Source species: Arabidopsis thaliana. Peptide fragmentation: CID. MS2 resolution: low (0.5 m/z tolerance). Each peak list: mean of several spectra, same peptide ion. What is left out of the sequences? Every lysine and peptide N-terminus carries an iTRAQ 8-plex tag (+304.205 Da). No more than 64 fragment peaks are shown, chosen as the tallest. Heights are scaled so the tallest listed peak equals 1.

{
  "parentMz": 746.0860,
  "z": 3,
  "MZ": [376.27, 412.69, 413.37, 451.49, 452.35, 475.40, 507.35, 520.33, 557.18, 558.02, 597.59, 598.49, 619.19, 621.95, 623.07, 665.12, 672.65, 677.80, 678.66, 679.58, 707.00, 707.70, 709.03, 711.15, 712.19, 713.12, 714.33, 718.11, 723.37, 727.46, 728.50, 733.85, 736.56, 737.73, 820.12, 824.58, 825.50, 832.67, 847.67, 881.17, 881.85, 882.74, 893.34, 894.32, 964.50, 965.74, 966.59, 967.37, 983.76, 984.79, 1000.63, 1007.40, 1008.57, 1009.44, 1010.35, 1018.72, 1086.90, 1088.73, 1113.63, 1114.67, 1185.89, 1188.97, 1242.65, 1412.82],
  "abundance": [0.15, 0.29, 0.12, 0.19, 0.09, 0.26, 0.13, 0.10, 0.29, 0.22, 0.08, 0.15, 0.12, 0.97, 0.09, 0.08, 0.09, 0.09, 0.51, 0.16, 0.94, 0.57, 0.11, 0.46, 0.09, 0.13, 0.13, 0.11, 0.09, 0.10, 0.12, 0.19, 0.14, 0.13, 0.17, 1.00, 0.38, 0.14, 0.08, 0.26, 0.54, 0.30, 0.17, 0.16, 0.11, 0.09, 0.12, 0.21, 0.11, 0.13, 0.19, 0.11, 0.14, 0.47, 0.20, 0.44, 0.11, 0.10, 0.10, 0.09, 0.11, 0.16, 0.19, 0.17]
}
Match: TNPTNPAIELGPEFK, 0.99
Modifications: only the fixed ones | Chemical formula: C87[13C]14H162N24[15N]2O30 | Monoisotopic mass: 2235.2361 Da | Explained intensity: 45% | Bond coverage: 10 of 14 | Protein's organism: Arabidopsis thaliana
Fragment annotation: 451.49 is y1 | 598.49 is y2 | 727.46 is y3 | 824.58 is y4 | 881.85 is y5 | 619.19 is y8++ | 520.33 is b2 | 832.67 is b5 | 1000.63 is b7 | 1113.63 is b8 | 1242.65 is b9 | 621.95 is b9++ | 678.66 is b10++ | 1412.82 is b11 | 707.00 is b11++ | 820.12 is b13++ | 825.50 is y4 iso1 | 882.74 is y5 iso1